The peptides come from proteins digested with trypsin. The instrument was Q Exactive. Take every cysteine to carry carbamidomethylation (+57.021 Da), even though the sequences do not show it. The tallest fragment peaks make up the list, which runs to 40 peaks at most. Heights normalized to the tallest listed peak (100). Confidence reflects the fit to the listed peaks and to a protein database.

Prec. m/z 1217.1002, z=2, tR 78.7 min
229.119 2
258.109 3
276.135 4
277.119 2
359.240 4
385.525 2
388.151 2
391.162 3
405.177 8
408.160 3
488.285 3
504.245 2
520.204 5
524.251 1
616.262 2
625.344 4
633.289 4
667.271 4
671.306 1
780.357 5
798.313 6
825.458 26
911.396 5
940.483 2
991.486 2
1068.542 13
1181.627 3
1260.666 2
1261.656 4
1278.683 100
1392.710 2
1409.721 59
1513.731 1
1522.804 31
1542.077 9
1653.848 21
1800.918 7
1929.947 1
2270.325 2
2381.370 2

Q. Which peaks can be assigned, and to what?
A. 359.240 (y(3) +AIR) | 488.285 (y(4) +E) | 625.344 (y(5) +H) | 825.458 (y(7) +SI) | 940.483 (y(8) +D) | 1068.542 (y(10) +GA) | 1181.627 (y(11) +L) | 1278.683 (y(12) +P) | 1409.721 (y(13) +M) | 1522.804 (y(14) +I) | 1653.848 (y(15) +M) | 1800.918 (y(16) +F) | 1929.947 (y(17) +E) | 229.119 (b(2) +ID) | 504.245 (b(4) +FQ) | 633.289 (b(5) +E) | 780.357 (b(6) +F) | 911.396 (b(7) +M) | 1260.666 (y(12)-18) | 1261.656 (y(12)-17) | 616.262 (b(5)-17) | 258.109 (int QE) | 276.135 (int FQ) | 277.119 (int EF) | 391.162 (int DFQ) | 405.177 (int FQE) | 408.160 (int EFM) | 520.204 (int DFQE)

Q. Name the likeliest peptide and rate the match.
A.
* IDFQEFMIMPLGADSIHEAIR, probability 99%

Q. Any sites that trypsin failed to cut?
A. No site was missed.